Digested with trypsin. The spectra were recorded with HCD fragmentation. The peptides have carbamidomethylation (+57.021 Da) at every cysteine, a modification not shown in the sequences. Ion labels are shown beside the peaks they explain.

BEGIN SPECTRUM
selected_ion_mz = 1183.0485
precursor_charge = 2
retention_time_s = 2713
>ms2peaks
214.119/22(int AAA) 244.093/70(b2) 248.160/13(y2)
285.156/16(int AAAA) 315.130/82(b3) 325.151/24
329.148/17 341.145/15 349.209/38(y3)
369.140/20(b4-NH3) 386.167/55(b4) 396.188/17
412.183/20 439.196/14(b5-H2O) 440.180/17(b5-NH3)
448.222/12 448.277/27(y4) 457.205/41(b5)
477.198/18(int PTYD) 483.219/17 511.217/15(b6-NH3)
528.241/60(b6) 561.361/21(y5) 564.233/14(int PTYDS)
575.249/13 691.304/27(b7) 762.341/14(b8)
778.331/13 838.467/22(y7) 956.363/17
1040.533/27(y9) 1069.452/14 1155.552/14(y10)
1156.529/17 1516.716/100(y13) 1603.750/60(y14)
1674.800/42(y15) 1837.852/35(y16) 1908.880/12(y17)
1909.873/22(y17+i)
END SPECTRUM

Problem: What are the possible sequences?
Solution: {"DQAAAAYASPTYDSDNYIVTTK": 0.99}